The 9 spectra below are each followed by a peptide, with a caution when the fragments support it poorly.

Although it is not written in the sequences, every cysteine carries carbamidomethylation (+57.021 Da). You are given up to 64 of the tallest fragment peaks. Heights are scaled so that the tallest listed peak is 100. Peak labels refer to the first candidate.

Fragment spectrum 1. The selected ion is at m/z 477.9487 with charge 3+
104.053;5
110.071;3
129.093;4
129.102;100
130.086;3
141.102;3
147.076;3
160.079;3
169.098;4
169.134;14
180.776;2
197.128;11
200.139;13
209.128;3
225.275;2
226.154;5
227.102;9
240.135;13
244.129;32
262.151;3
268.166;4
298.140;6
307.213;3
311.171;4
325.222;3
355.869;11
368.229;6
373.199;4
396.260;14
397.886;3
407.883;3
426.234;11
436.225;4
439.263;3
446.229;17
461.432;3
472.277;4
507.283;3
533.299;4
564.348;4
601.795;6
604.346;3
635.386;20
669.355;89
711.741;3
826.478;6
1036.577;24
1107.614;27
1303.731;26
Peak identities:
  141.102 int AP-CO
  147.076 y_1
  169.098 int AP
  169.134 int PV-CO
  197.128 int PV
  200.139 int AK
  209.128 b_2-NH3
  226.154 b_2
  227.102 y_2-NH3
  240.135 int APA
  244.129 y_2
  268.166 int PVA
  298.140 int PEA
  307.213 b_3-H2O
  311.171 int APAA
  325.222 b_3
  368.229 int PAAK
  396.260 b_4
  426.234 y_4-NH3
  472.277 precursor-NH3+++
  564.348 b_6
  635.386 b_7
  669.355 y_6
  1036.577 y_10
  1107.614 y_11
  1303.731 y_13
Candidate peptides:
- KPVAPAAKPEAKPQ, probability 99%
Mass error: -0.2 ppm
Cleavages seen: 9 of 13
Protein match: Uncharacterized protein (NEMVEDRAFT_v1g233305, A7SK16)
Location: 373-386
Observed mass: 1430.824 Da

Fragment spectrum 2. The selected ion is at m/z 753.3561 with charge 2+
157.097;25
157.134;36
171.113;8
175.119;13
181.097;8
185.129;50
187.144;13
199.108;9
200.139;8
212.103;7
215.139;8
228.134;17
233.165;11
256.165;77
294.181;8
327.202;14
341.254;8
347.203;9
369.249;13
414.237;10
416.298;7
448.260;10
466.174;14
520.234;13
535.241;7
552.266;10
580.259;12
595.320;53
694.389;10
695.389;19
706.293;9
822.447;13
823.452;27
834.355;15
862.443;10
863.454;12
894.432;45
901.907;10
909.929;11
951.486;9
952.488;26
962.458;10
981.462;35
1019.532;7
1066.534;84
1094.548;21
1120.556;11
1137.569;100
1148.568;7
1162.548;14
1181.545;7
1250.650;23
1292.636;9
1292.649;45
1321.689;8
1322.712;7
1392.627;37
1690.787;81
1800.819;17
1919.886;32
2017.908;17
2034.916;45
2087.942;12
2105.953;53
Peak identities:
  175.119 y_1
  187.144 a_2
  215.139 b_2
  520.234 y_4
  706.293 y_6
  834.355 y_7
  962.458 y_8
  1162.548 y_10
  1392.627 y_12
Candidate peptides:
- LTEAEKQADESER, probability 85%
- another sequence or form, probability 15%
Mass error: -1.9 ppm
Cleavages seen: 8 of 12
Protein match: Tropomyosin (NEMVEDRAFT_v1g237239, Q6S5G5)
Location: 71-83
Observed mass: 1504.698 Da

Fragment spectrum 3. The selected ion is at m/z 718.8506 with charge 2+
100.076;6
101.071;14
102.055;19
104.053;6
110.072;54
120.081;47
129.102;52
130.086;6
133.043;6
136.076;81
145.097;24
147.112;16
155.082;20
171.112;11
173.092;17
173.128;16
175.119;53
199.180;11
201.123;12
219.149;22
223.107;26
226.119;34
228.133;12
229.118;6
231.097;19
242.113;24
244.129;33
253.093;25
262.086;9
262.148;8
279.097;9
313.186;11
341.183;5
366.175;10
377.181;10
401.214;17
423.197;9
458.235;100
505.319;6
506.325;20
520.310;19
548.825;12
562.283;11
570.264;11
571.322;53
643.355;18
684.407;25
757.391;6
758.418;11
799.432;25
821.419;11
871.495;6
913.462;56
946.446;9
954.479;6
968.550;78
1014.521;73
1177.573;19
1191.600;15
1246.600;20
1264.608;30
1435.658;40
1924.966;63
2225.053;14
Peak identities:
  102.055 E immonium
  136.076 Y immonium
  145.097 a_2
  155.082 b_2-H2O
  171.112 int LG
  173.092 b_2
  175.119 y_1
  201.123 int DI-CO
  229.118 int DI
  242.113 b_3-H2O
  401.214 y_3
  458.235 y_4
  571.322 y_5
  684.407 y_6
  799.432 y_7
  913.462 y_8
  1014.521 y_9
  1177.573 y_10
  1246.600 y_11-H2O
  1264.608 y_11
Candidate peptides:
- ATSYTNDILGPER, probability 90%
Mass error: -5.3 ppm
Cleavages seen: 10 of 12
Observed mass: 1435.687 Da

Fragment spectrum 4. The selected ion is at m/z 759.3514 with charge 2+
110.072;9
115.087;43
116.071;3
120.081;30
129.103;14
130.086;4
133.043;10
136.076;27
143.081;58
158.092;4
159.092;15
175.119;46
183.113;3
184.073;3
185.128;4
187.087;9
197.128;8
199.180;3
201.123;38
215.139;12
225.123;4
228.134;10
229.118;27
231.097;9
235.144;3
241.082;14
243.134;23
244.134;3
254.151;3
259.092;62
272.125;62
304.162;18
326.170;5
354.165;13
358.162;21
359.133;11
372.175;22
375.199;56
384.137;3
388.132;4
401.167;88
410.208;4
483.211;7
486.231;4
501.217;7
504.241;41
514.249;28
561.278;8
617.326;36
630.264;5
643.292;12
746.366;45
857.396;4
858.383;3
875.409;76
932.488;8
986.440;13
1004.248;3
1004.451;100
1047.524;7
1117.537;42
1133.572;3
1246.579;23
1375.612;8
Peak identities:
  115.087 a_1
  143.081 b_1
  158.092 y_1-NH3
  175.119 y_1
  215.139 int EL-CO
  225.123 int EL-H2O
  231.097 int EE-CO
  241.082 int EE-H2O
  243.134 int EL
  259.092 int EE
  272.125 b_2
  304.162 y_2
  354.165 int EEL-H2O
  372.175 int EEL
  375.199 y_3
  388.132 int EEE
  401.167 b_3
  486.231 y_4-H2O
  501.217 int EELE
  504.241 y_4
  514.249 b_4
  617.326 y_5
  643.292 b_5
  746.366 y_6
  857.396 y_7-H2O
  858.383 y_7-NH3
  875.409 y_7
  986.440 y_8-H2O
  1004.451 y_8
  1117.537 y_9
  1246.579 y_10
  1375.612 y_11
Candidate peptides:
- [Carbamyl]-VEELEEELEAER, probability 90%
Mass error: -0.7 ppm
Cleavages seen: 11 of 11
Protein match: Myosin motor domain-containing protein (NEMVEDRAFT_v1g60683, A7RUF8)
Location: 397-408
Observed mass: 1516.688 Da

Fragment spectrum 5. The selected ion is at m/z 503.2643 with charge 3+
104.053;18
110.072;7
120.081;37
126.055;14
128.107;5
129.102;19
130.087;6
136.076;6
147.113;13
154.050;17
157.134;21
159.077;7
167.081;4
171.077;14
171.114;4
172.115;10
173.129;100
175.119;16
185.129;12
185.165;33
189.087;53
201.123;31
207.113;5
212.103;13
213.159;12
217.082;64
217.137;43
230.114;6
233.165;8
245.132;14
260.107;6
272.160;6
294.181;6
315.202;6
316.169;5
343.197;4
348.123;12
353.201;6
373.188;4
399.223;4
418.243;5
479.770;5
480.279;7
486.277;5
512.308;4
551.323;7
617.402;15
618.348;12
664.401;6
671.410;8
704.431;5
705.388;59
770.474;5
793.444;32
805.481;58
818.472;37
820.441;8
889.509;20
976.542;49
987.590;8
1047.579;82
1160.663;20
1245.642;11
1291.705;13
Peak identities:
  104.053 M immonium
  175.119 y_1
  189.087 a_2
  217.082 b_2
  272.160 int AIS
  343.197 int AAIS
  353.201 y_6++
  418.243 y_3
  705.388 y_6
  818.472 y_7
  889.509 y_8
  1291.705 y_12
Candidate peptides:
- SEM[Oxidation]IAAAISSLKDR, probability 99%
Mass error: -0.1 ppm
Cleavages seen: 6 of 13
Protein match: H15 domain-containing protein (NEMVEDRAFT_v1g29793, A7SLB2)
Location: 10-23
Observed mass: 1506.771 Da

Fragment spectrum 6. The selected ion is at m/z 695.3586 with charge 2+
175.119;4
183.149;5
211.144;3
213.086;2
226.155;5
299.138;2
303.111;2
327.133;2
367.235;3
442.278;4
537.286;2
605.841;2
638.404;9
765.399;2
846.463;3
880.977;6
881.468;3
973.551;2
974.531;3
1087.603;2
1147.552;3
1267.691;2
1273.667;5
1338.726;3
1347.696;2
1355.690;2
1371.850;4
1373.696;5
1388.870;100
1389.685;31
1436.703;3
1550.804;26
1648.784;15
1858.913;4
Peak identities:
  303.111 b_2
  846.463 y_8
  974.531 y_9
  1087.603 y_10
Candidate peptides:
- [Carbamyl]-MQIQSEINAGKK, probability 35%
- DWKEIYNHKR isolated at M+1, probability 30%
- another sequence or form, probability 35%
Another sequence also explains some of the peaks.
Observed mass: 1388.703 Da

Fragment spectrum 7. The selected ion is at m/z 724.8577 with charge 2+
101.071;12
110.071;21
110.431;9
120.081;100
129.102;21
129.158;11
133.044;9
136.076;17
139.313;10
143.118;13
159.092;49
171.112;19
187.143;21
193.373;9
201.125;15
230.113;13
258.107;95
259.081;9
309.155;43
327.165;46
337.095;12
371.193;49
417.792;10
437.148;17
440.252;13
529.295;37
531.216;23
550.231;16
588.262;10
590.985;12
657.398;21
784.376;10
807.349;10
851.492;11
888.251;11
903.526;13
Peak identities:
  101.071 Q immonium
  120.081 F immonium
  133.044 C(cam) immonium
  230.113 a_2
  258.107 b_2
  309.155 int PTQ-H2O
  327.165 int PTQ
  371.193 b_3
  437.148 int CFE
  440.252 int IPTQ
  529.295 y_5
  531.216 b_4
  550.231 int LCFE
  807.349 b_6
Candidate peptides:
- [Carbamyl]-DVLCFEIPTQIA, probability 40%
- another sequence or form, probability 60%
Observed mass: 1447.701 Da

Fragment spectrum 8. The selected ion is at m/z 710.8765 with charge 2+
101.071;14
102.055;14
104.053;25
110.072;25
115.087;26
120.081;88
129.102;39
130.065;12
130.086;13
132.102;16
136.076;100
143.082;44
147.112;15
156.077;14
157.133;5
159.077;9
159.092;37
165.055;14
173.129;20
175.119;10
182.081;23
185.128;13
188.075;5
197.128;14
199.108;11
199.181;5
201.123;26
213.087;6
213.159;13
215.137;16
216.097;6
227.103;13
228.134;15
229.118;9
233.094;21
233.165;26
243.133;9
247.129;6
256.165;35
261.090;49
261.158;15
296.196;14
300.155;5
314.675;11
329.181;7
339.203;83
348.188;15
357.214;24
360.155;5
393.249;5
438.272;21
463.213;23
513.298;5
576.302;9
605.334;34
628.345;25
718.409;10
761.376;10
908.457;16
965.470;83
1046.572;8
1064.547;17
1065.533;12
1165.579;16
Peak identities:
  115.087 a_1
  120.081 F immonium
  129.102 y_1-H2O
  130.086 y_1-NH3
  143.082 b_1
  147.112 y_1
  157.133 int AI-CO
  173.129 int TV-CO
  185.128 int AI
  197.128 int LT-H2O
  201.123 int TV
  215.137 int LT
  229.118 int ID
  256.165 b_2
  261.158 y_2
  300.155 int AID
  339.203 b_3-H2O
  348.188 y_3
  357.214 b_3
  438.272 b_4-H2O
  463.213 y_4
  513.298 b_5
  576.302 y_5
  761.376 y_7
  908.457 y_8
  965.470 y_9
  1064.547 y_10
  1165.579 y_11
Candidate peptides:
- [Carbamyl]-VLTVGFNAIDSNK, probability 90%
Mass error: +1.9 ppm
Cleavages seen: 11 of 12
Observed mass: 1419.738 Da

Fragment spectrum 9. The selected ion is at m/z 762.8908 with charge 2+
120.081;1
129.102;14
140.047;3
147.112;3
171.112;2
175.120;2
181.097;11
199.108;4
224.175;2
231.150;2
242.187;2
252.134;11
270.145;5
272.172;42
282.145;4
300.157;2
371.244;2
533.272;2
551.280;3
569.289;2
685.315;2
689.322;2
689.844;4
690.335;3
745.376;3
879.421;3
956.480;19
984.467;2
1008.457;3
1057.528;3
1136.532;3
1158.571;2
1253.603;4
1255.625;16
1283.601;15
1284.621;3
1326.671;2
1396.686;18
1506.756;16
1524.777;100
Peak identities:
  171.112 a_2
  175.120 y_1
  181.097 b_2-H2O
  199.108 b_2
  252.134 b_3-H2O
  270.145 b_3
  272.172 y_2
  282.145 int PTT-H2O
  300.157 int PTT
  551.280 b_6-H2O
  569.289 b_6
  689.322 y_6
  956.480 y_9
  1057.528 y_10
  1158.571 y_11
  1253.603 b_13
  1255.625 y_12
  1326.671 y_13
Candidate peptides:
- PTAPTTPAVSSQDPR, probability 90%
Mass error: +5.9 ppm
Cleavages seen: 8 of 14
Protein match: Uncharacterized protein (NEMVEDRAFT_v1g162677, A7RTY3)
Location: 2-16
Observed mass: 1523.767 Da

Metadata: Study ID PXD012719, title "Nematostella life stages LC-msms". Sample origin: Nematostella vectensis. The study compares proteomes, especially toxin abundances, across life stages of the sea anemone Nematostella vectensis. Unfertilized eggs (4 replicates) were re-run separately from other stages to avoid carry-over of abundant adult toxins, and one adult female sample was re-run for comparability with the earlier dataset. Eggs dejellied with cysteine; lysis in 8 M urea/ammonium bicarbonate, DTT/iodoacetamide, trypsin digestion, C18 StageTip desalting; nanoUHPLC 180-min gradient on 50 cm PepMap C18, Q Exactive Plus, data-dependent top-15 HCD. Protein cleavage by trypsin. Fragment m/z values are singly charged equivalents where a charge could be assigned, and as recorded otherwise.